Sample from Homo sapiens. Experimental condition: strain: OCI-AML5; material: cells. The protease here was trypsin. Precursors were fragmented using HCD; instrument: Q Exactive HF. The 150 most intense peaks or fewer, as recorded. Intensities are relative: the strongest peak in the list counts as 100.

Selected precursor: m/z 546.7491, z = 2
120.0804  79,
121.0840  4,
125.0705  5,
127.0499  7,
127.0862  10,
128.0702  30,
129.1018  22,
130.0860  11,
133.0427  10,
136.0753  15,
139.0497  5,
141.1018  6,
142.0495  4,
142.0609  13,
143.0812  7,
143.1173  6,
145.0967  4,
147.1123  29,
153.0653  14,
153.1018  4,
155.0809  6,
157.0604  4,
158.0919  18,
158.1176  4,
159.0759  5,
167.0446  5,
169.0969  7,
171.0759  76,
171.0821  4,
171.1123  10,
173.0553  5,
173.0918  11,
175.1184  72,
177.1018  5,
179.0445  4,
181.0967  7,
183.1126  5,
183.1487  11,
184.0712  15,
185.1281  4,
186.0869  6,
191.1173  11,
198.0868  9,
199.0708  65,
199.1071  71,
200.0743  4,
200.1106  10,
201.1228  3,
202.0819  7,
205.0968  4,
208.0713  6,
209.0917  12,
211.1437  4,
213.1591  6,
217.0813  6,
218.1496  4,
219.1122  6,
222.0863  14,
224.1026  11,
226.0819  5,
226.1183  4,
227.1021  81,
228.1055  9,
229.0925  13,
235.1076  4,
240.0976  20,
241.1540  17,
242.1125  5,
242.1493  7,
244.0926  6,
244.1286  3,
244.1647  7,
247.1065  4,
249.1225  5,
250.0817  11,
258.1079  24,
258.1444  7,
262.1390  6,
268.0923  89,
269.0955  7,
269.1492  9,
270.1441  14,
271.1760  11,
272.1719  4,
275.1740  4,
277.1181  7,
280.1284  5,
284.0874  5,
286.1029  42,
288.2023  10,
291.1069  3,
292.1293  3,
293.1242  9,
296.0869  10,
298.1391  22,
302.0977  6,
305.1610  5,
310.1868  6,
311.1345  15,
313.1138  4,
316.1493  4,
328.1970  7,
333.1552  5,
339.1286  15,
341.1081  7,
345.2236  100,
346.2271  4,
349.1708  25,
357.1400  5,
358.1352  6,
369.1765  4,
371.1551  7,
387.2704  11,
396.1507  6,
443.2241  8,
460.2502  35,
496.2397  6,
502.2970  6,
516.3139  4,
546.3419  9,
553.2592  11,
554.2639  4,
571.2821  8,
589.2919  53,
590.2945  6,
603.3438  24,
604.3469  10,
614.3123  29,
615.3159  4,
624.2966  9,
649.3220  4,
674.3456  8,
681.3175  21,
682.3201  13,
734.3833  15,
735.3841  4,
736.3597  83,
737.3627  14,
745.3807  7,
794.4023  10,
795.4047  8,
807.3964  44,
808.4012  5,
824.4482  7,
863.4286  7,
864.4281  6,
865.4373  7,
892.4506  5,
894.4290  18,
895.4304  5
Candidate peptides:
1. (+26)-DGSAFEDGLR, probability 0.90
Calculated mass: 1091.4884 Da; Matched intensity: 47%; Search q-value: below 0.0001; Taxon: Homo sapiens; Measured neutral mass: 1091.484 Da; Residues whose order the peaks leave open: none
Annotation: 175.12 y1, 288.20 y2, 345.22 y3, 460.25 y4, 589.29 y5, 736.36 y6, 807.40 y7, 894.43 y8, 142.05 b1, 199.07 b2, 286.10 b3, 357.14 b4, 158.09 y1-NH3, 271.18 y2-NH3, 328.20 y3-NH3, 443.22 y4-NH3, 571.28 y5-H2O, 268.09 b3-H2O, 339.13 b4-H2O, 171.08 a2, 258.11 a3, 143.12 int GL-CO, 159.08 int SA, 171.11 int GL, 173.06 int DG, 191.12 int AF-CO, 219.11 int AF, 249.12 int FE-CO, 277.12 int FE, 284.09 int EDG-H2O, 302.10 int EDG, 120.08 imm F, 121.08 imm F 13C, 200.07 b2 13C, 269.10 b3-H2O 13C, 346.23 y3 13C, 590.29 y5 13C, 737.36 y6 13C, 808.40 y7 13C, 895.43 y8 13C